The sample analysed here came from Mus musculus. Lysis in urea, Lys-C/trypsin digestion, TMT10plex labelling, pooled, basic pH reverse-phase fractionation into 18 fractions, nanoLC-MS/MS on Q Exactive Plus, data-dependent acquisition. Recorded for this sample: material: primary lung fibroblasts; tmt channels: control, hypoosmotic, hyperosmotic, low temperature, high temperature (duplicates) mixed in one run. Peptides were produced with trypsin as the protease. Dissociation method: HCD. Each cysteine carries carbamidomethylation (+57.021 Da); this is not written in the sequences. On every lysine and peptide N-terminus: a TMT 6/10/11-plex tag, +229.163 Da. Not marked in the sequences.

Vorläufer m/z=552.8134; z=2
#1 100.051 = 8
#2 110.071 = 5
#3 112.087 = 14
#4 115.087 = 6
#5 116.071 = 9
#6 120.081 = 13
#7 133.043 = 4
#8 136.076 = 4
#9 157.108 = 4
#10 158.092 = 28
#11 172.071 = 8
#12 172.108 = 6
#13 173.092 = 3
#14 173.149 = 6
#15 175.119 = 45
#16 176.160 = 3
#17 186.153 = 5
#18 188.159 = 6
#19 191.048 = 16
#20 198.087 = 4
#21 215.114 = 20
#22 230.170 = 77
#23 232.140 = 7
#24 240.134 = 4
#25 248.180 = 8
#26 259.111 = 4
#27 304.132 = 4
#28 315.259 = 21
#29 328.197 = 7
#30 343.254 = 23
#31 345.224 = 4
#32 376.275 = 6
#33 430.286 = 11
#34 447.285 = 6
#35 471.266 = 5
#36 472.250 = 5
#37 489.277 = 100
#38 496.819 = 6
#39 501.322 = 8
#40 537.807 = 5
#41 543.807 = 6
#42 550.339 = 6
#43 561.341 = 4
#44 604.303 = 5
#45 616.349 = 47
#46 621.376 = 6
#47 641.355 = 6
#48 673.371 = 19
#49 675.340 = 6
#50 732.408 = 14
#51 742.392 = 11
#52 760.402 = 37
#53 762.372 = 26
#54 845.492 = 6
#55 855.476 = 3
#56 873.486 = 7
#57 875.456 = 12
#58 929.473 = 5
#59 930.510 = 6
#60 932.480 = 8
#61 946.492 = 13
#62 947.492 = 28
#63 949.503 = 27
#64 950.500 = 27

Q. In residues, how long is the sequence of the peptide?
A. A total of 9 residues.

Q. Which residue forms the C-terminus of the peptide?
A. R (arginine).

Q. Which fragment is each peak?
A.
  175.119 y1
  232.140 y2
  345.224 y3
  489.277 y5
  604.303 y6
  675.340 y7
  762.372 y8
  343.254 b1
  430.286 b2
  501.322 b3
  616.349 b4
  673.371 b5
  760.402 b6
  873.486 b7
  930.510 b8
  157.108 y1-18
  158.092 y1-17
  215.114 y2-17
  328.197 y3-17
  471.266 y5-18
  472.250 y5-17
  742.392 b6-18
  855.476 b7-18
  315.259 a1
  732.408 a6
  845.492 a7
  543.807 parent-18(2+)
  112.087 imm(R-17)
  230.170 tag ion

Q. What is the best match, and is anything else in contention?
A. LSADGSLGR
Chance of being right: 99%
Could also be: none

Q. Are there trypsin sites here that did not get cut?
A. No missed cleavages.

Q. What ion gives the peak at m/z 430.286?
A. m/z 430.286: b2, the first 2 residues (LS), charge 1+.